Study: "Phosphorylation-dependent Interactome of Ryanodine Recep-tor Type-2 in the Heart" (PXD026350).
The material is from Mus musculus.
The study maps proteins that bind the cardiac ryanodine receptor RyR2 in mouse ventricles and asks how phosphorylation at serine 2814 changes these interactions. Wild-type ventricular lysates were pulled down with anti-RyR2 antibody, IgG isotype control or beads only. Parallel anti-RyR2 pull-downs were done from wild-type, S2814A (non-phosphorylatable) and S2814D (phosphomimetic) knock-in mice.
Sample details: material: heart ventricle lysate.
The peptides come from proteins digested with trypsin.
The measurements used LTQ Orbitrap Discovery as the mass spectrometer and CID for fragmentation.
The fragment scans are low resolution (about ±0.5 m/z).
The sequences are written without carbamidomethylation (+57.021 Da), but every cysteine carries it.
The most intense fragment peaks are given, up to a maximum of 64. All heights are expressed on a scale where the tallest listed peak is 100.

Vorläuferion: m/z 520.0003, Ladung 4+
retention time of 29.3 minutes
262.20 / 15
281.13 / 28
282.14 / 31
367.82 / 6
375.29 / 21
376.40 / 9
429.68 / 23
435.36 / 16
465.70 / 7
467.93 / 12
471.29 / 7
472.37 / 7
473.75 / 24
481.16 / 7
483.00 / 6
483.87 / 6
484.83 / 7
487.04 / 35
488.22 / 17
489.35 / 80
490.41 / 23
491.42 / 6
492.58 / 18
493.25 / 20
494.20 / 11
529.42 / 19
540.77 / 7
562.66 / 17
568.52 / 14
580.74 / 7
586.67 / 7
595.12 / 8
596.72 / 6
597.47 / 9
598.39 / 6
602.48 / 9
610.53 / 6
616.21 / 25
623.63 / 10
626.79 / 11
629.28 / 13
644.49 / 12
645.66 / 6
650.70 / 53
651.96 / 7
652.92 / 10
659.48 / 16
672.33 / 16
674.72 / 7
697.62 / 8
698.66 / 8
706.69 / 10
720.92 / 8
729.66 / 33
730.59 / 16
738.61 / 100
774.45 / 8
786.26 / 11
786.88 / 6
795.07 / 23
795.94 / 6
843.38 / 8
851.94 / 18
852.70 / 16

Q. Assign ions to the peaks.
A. 738.61 -> b13^2+, 489.35 -> y4, 650.70 -> y17^3+, 490.41 -> y4 isotope, 795.07 -> b14^2+, 375.29 -> y3, 529.42 -> b9^2+, 851.94 -> b15^2+, 659.48 -> y6, 672.33 -> y12^2+, 262.20 -> y2, 602.48 -> y5, 597.47 -> b5, 774.45 -> y7, 595.12 -> b10^2+, 472.37 -> y4-NH3, 471.29 -> y4-H2O, 367.82 -> b6^2+

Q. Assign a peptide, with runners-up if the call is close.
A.
1. KAIM(ox)HHEGHMDDGLNLSR [0.95]

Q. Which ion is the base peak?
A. The ion observed at m/z 738.61 is b13^2+. It represents the first 13 residues (KAIMHHEGHMDDG), charge 2+.

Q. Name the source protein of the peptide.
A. Ryanodine receptor 2 (Ryr2, E9Q401), residues 390 to 407.

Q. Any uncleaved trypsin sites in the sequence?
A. 1 in total, after K1.